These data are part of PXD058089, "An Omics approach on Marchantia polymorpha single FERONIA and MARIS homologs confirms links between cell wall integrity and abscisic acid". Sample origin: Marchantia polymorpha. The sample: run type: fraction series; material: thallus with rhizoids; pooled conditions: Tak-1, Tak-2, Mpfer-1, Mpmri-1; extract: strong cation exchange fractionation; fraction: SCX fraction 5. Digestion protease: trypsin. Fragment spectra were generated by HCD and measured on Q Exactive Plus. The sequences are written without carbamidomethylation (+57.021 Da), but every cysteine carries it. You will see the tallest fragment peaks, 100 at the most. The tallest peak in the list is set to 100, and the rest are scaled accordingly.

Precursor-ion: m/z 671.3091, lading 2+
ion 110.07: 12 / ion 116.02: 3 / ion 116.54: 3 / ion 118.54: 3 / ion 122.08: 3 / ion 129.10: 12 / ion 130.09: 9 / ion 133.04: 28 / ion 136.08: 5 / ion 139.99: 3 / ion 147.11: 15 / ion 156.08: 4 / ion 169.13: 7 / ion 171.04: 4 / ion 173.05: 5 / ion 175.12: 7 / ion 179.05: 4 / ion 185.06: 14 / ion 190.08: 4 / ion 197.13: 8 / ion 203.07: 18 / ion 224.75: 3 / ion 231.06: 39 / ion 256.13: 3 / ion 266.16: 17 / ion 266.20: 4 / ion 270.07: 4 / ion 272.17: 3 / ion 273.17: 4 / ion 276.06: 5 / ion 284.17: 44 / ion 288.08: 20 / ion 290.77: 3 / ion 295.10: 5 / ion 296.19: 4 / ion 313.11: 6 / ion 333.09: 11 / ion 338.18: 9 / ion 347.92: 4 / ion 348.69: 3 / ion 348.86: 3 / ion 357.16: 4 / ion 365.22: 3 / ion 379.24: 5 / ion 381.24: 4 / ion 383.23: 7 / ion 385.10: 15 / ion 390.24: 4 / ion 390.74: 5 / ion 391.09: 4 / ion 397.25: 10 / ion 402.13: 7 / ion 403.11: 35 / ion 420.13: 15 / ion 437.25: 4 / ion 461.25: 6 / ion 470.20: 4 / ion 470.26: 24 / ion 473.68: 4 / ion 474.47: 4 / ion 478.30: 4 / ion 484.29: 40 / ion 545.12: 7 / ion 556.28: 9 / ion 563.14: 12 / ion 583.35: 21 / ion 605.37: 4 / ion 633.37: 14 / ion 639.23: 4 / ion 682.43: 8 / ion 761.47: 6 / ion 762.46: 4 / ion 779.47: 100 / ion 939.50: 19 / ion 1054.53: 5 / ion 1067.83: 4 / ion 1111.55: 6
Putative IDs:
#1 DDGDCPVVSIHK	confident, 99%
Mods: only the fixed ones
Formula: C55H88N16O21S
Mass error: +0.4 ppm
Cleavages seen: 10 of 11
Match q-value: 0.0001
Order not shown by the fragments: none
Matched peaks: 110.07 [imm H]; 129.10 [y(1)-H2O]; 130.09 [y(1)-NH3]; 133.04 [imm C(cam)]; 147.11 [y(1)]; 169.13 [int. PV-CO]; 173.05 [int. DG]; 197.13 [int. PV]; 203.07 [a(2)]; 231.06 [b(2)]; 266.16 [y(2)-H2O]; 270.07 [b(3)-H2O]; 276.06 [int. DC]; 284.17 [y(2)]; 288.08 [b(3)]; 296.19 [int. PVV]; 333.09 [int. GDC]; 338.18 [int. SIH]; 357.16 [int. CPV]; 381.24 [y(7)-H2O^2+]; 383.23 [int. PVVS]; 385.10 [b(4)-H2O]; 390.24 [y(7)^2+]; 397.25 [y(3)]; 403.11 [b(4)]; 437.25 [int. VSIH]; 461.25 [y(8)-H2O^2+]; 470.26 [y(8)^2+]; 484.29 [y(4)]; 545.12 [b(5)-H2O]; 556.28 [y(10)^2+]; 563.14 [b(5)]; 583.35 [y(5)]; 633.37 [int. PVVSIH]; 682.43 [y(6)]; 761.47 [y(7)-H2O]; 779.47 [y(7)]; 939.50 [y(8)]; 1054.53 [y(9)]; 1111.55 [y(10)]